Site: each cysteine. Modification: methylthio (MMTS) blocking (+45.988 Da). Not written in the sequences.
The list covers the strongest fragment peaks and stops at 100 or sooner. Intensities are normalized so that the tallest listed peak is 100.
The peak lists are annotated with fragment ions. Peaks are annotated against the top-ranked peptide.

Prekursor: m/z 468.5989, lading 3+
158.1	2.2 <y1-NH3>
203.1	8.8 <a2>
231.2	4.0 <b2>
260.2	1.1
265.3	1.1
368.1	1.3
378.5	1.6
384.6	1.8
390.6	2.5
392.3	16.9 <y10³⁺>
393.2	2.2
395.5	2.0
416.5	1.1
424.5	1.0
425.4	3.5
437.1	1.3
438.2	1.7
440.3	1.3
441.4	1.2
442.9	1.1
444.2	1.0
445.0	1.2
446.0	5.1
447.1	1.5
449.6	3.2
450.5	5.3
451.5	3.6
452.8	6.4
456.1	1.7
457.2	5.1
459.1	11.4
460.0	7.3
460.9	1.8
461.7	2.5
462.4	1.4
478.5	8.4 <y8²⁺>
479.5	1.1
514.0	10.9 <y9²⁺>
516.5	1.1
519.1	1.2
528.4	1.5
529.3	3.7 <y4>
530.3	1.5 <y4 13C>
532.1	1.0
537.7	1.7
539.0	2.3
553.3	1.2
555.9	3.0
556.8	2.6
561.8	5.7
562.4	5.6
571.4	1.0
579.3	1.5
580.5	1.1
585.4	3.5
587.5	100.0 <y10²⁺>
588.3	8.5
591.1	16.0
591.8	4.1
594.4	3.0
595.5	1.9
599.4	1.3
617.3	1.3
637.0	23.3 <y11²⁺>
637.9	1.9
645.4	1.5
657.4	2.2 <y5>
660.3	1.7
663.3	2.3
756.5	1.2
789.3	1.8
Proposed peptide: MVFAGIKKPQER (confident)
Formula: C63H106N18O16S; Theoretical neutral mass: 1402.7755 Da; Precursor mass error: -0.4 ppm; Intensity explained: 52%; Backbone bonds with an ion: 6 of 11; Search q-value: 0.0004; Organism: Bemisia tabaci; Residues whose order the peaks leave open: G5-K7, P9-R12

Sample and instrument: This one is from Bemisia tabaci. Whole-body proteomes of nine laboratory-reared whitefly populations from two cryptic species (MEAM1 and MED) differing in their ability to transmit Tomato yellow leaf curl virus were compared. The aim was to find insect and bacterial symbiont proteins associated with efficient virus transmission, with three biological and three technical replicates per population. Adults ground in liquid nitrogen, TCA-acetone precipitation, urea solubilisation, DTT reduction, MMTS blocking, trypsin digestion, SPE desalting; nanoLC C18 on LTQ Orbitrap Velos, top-10 DDA, triplicate injections with blanks. Conditions of this sample: material: whole adult insects; medium: cotton seedlings. Digestion enzyme: trypsin. Spectra were acquired on LTQ Orbitrap Velos. Fragment masses are of low resolution, good to about 0.5 m/z.